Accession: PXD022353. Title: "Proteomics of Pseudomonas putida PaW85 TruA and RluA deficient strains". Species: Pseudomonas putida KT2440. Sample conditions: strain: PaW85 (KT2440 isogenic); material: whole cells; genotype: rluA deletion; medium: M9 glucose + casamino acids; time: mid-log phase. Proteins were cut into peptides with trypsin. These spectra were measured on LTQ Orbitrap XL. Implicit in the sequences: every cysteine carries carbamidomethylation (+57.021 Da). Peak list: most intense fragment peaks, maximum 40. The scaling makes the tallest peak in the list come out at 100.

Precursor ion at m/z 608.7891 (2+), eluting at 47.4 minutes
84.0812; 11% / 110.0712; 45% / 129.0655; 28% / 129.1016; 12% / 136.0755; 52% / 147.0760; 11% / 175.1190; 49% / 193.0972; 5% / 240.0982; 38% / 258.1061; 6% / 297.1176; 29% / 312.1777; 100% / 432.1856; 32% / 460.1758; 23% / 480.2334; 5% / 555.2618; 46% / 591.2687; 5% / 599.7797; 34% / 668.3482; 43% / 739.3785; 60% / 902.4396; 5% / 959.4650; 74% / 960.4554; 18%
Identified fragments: imm(H) = 110.0712, imm(Y) = 136.0755, y1 = 175.1190, b2-H2O = 240.0982, b2 = 258.1061, b3-H2O = 297.1176, y2 = 312.1777, b4-H2O = 460.1758, y8++ = 480.2334, y4 = 555.2618, precursor-H2O++ = 599.7797, y5 = 668.3482, y6 = 739.3785, y7 = 902.4396, y8 = 959.4650
Best hit: EQGYALQDHR
Est. probability: 99%
Modified residues: none
Elemental formula: C51H77N17O18
Monoisotopic mass: 1215.5632 Da
Precursor error: +0.3 ppm
Intensity explained: 83%
Bonds covered: 7 of 9
Protein: DNA polymerase III subunit chi (holC, Q88P74)
Protein positions: 129-138